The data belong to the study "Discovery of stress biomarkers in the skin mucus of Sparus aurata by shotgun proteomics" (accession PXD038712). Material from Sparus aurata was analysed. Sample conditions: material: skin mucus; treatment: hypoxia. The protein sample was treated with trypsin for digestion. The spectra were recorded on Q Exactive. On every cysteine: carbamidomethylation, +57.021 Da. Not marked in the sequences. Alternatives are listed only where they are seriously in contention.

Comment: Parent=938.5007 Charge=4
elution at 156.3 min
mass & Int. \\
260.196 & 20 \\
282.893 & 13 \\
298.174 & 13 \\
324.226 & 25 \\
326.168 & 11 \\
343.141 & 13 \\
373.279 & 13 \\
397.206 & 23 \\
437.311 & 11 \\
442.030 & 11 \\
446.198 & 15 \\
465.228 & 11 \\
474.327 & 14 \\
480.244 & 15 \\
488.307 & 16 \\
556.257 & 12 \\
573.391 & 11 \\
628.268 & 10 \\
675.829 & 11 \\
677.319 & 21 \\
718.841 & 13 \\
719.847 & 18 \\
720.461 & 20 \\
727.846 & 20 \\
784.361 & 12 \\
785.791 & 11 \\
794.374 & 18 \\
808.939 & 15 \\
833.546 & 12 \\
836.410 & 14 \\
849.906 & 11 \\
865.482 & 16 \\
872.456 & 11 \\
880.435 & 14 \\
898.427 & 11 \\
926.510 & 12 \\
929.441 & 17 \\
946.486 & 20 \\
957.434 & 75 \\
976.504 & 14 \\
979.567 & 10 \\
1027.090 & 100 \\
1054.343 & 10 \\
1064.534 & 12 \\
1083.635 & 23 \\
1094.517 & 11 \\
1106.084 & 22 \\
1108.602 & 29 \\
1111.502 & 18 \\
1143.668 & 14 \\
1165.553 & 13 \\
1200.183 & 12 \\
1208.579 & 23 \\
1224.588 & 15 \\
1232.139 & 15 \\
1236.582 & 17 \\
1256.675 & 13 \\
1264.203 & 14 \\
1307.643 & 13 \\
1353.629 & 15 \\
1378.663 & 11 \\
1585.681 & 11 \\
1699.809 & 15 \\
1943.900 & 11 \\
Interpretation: SSDRPPPGYPGLETMLPLLLTAVSDGRLTLDDIIK
Match confidence: 90%
Runners-up: -
Formula: C167H276N42O53S
Monoisotopic mass: 3749.9914 Da
Intensity explained: 52%
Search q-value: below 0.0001
Neutral mass: 3749.974 Da
Annotated peaks:
* 260.196 = y2
* 324.226 = internal-LPL
* 373.279 = y3
* 397.206 = internal-PGLE
* 437.311 = internal-LPLL
* 446.198 = b4
* 488.307 = y4
* 556.257 = b11++
* 677.319 = b13++
* 718.841 = b14-H2O++
* 727.846 = b14++
* 784.361 = b15-H2O++
* 794.374 = b8
* 808.939 = y15++
* 849.906 = b16++
* 865.482 = y16++
* 898.427 = b17++
* 929.441 = a9
* 957.434 = b9
* 1027.090 = y19++
* 1083.635 = y20++
* 1111.502 = b11
* 1143.668 = y10
* 1224.588 = b12
* 1264.203 = y23++
* 1353.629 = b13